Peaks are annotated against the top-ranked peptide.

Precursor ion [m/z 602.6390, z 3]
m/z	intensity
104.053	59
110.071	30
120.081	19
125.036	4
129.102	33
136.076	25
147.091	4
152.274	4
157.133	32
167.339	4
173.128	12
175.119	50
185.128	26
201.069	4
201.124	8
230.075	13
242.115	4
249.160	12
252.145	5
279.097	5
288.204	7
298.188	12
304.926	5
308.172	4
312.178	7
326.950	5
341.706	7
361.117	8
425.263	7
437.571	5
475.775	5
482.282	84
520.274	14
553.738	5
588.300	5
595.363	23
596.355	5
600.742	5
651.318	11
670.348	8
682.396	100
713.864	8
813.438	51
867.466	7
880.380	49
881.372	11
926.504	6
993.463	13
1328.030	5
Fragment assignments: 175.119 -> y1 +R; 312.178 -> y2 +H; 425.263 -> y3 +I; 482.282 -> y4 +G; 595.363 -> y5 +L; 298.188 -> y5^2; 682.396 -> y6 +S; 341.706 -> y6^2; 813.438 -> y7 +M; 520.274 -> b4; 651.318 -> b5 +M; 880.380 -> b7 +ND; 993.463 -> b8 +L; 173.128 -> internal SL-CO; 201.124 -> internal SL; 230.075 -> internal ND; 279.097 -> internal YD; 308.172 -> internal GIH; 361.117 -> internal MND; 104.053 -> Imm-M; 110.071 -> Imm-H; 136.076 -> Imm-Y
Proposed peptides:
1. KYDIMNDLMSLGIHR	near certain
Modifications: none
Formula: C78H128N22O23S2
Calculated mass: 1804.8964 Da
Precursor error: -0.7 ppm
Bonds covered: 10 of 14
Observed mass: 1804.895 Da

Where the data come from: Proteins were cut into peptides with trypsin. The experiment used Q Exactive as its mass spectrometer. Fragment m/z values are singly charged equivalents where a charge could be assigned, and as recorded otherwise.